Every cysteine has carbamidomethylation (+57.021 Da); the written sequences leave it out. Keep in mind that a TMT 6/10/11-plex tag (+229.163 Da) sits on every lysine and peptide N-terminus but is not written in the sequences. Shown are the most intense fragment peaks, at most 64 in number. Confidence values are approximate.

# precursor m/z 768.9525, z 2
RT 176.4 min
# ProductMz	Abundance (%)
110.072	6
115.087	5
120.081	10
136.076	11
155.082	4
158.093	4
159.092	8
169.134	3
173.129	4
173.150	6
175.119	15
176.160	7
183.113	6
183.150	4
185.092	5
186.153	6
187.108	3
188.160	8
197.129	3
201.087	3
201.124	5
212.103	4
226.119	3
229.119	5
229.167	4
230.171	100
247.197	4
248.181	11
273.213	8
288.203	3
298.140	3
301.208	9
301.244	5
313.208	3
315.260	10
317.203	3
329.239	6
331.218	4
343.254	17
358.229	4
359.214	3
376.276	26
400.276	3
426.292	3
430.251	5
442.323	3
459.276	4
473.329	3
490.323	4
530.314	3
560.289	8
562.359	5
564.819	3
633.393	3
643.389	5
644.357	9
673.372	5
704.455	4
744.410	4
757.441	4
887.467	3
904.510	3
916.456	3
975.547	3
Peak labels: 376.276 (y1); 562.359 (y2); 633.393 (y3); 301.208 (b1); 358.229 (b2); 459.276 (b3); 530.314 (b4); 644.357 (b5); 757.441 (b6); 904.510 (b7); 975.547 (b8); 273.213 (a1); 120.081 (imm(F)); 159.092 (imm(W)); 230.171 (tag ion)
Shortlist:
1. AGTANIFAWK	near certain, 99%
Modified residues: only the fixed ones
Calculated mass: 1535.8866 Da
Mass error: +2.5 ppm
Intensity explained: 44%
Cleavages seen: 9 of 9
Residues whose order the peaks leave open: none

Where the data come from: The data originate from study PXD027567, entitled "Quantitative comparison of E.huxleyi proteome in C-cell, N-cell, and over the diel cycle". In terms of species, the sample is from Emiliania huxleyi. Digest: trypsin. Instrument = Q Exactive HF; fragmentation = HCD.